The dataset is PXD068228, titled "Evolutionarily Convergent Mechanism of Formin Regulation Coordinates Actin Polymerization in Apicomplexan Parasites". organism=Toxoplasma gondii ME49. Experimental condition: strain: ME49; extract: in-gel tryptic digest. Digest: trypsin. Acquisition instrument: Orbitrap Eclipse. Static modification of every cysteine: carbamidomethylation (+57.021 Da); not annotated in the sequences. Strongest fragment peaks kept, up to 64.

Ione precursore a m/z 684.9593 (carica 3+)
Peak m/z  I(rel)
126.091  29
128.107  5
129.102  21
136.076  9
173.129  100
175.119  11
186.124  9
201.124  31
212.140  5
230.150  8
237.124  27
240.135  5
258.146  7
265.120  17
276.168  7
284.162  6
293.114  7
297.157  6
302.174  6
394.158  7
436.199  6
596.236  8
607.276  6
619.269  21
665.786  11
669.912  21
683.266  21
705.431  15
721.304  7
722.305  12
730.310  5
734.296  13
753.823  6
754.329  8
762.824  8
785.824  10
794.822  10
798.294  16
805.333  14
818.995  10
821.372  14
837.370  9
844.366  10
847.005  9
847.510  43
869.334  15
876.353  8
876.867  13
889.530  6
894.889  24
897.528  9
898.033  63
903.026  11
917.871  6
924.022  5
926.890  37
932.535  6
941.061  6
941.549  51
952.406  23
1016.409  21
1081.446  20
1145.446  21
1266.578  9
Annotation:
y1	175.119
y3	436.199
y4	596.236
y5	683.266
y6	798.294
y7	869.334
y8	1016.409
y9	1145.446
y11++	665.786
y12++	730.310
y13++	794.822
y14++	876.353
y15++	926.890
b2	201.124
b3	302.174
y5-CH4SO	619.269
y6-CH4SO	734.296
y7-CH4SO	805.333
y8-CH4SO	952.406
y9-CH4SO	1081.446
y12-H2O++	721.304
y13-H2O++	785.824
y14-CH4SO++	844.366
y15-CH4SO++	894.889
y15-H2O++	917.871
b3-H2O	284.162
a2	173.129
imm Y	136.076
Possible sequences:
1) TVTYEEGKEFADSCNM[Oxidation]R | 99%
Modifications: oxidation on M16; Formula: C84H129N23O33S2; Calculated mass: 2051.8565 Da; Mass error: -0.2 ppm; Matched intensity: 49%; Bonds covered: 13 of 16; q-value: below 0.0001; From protein: Small GTP binding protein rab1a, putative (TGME49_214770, A0A125YLS2); Position in protein: 130-146; Neutral mass: 2051.856 Da; Residues the ladder does not order: T1-V2, G7-K8, N15-M16